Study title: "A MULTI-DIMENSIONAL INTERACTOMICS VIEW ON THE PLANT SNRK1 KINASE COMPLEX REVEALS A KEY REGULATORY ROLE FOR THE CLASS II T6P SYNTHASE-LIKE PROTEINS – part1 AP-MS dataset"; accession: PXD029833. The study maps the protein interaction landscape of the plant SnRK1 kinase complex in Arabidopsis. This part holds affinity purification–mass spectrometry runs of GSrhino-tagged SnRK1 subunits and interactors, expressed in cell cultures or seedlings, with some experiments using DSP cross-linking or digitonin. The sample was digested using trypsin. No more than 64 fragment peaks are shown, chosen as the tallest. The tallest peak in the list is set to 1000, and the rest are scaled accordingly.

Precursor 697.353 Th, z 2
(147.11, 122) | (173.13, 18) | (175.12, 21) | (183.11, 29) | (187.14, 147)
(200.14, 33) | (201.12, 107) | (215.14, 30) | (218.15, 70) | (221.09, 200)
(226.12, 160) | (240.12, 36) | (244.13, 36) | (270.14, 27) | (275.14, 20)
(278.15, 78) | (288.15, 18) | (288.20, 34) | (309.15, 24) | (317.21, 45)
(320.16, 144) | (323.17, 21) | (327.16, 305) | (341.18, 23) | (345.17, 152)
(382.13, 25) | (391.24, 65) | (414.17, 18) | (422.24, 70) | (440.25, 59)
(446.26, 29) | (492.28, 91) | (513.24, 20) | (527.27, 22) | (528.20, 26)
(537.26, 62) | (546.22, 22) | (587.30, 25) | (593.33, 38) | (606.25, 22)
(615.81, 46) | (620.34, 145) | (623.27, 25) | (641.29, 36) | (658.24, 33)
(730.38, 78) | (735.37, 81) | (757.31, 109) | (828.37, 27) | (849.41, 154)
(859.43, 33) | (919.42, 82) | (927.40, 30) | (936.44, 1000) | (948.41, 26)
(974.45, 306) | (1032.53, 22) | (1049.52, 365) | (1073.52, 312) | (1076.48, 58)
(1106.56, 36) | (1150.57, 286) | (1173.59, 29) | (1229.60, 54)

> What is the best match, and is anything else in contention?
GSVTISNDGATIMK
Conf.: 99%

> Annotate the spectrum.
- 147.11: y1
- 173.13: int. VT-CO
- 183.11: int. VT-H2O
- 187.14: int. TI-CO
- 201.12: int. VT
- 215.14: int. TI
- 226.12: b3-H2O
- 244.13: b3
- 270.14: int. SVT-H2O
- 278.15: y2
- 288.15: int. SVT
- 327.16: b4-H2O
- 345.17: b4
- 391.24: y3
- 440.25: b5-H2O
- 492.28: y4
- 620.34: y6
- 735.37: y7
- 849.41: y8
- 919.42: y9-NH3
- 936.44: y9
- 1049.52: y10
- 1150.57: y11

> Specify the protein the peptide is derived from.
T-complex protein 1 subunit eta (CCT7, Q9SF16), residues 57 to 70.

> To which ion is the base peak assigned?
Assignment for m/z 936.44: y9, i.e. the last 9 residues (SNDGATIMK), charge 1+.